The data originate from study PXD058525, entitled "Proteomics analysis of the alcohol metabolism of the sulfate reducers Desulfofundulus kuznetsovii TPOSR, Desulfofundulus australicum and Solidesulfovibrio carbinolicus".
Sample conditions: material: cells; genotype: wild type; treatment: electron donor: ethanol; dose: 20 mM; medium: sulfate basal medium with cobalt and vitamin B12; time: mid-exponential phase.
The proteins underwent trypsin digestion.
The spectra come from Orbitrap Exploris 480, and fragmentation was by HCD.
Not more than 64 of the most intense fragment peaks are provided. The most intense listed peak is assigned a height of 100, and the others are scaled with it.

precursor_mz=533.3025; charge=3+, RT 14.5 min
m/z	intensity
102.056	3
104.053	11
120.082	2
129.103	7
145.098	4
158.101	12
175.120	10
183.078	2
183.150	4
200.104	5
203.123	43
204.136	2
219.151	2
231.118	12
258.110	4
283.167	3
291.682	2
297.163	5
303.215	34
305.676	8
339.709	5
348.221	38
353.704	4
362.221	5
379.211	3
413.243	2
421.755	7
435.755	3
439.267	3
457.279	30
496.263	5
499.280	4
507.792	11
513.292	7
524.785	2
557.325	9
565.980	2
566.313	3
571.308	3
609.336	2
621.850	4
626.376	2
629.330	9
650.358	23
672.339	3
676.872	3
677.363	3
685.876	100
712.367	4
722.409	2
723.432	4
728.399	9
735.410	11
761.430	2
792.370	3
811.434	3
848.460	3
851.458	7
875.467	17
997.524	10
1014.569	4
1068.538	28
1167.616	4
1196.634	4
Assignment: RKNNPIFVGDPGVGK
Probability: 99%
Modifications: none; Theoretical neutral mass: 1596.8736 Da; Error: +7.5 ppm; Protein: ATP-dependent Clp protease ATP-binding subunit ClpA (clpA, A0A4P6HKV8); Position in protein: 202-216; Precursor neutral mass: 1596.886 Da
Interpreted peaks:
imm. F	120.082
y1-H2O	129.103
y2	204.136
b5-NH3^2	297.163
b5^2	305.676
b6-NH3^2	353.704
b6^2	362.221
b7^2	435.755
y5	457.279
b4-NH3	496.263
b4	513.292
b10^2	571.308
y7	629.330
b6	723.432
y8	728.399
y9	875.467